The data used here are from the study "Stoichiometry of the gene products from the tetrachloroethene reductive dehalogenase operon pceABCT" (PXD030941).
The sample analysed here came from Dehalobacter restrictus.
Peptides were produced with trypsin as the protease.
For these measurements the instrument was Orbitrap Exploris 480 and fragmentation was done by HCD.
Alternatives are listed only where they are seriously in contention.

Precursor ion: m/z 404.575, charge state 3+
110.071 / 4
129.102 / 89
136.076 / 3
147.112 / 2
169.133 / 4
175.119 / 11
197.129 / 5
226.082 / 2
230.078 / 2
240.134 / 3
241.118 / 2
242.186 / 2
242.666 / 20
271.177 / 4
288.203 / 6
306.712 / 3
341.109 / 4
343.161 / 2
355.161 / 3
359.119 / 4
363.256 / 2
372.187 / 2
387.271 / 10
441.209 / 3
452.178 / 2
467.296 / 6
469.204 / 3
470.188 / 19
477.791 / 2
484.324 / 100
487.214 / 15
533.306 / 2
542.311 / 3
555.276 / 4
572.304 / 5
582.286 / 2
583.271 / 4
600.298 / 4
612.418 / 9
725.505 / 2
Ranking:
1. KENDIKPVIR (almost certain, 99%)
Formula: C53H94N16O16 | Explained intensity: 71% | Backbone bonds with an ion: 9 of 9 | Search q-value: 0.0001 | Protein: Cell shape determination protein CcmA (GQ588_06580, A0A857DHZ3) | Precursor neutral mass: 1210.703 Da | Order taken from the database: none
Fragment ions:
175.119	y1
288.203	y2
387.271	y3
484.324	y4
242.666	y4(2+)
612.418	y5
306.712	y5(2+)
725.505	y6
363.256	y6(2+)
477.791	y8(2+)
542.311	y9(2+)
372.187	b3
487.214	b4
600.298	b5
271.177	y2-NH3
467.296	y4-NH3
533.306	y9-H2O(2+)
240.134	b2-H2O
241.118	b2-NH3
355.161	b3-NH3
469.204	b4-H2O
470.188	b4-NH3
582.286	b5-H2O
583.271	b5-NH3
572.304	a5
169.133	internal PV-CO
197.129	internal PV
230.078	internal ND
242.186	internal IK
341.109	internal END-H2O
343.161	internal NDI
359.119	internal END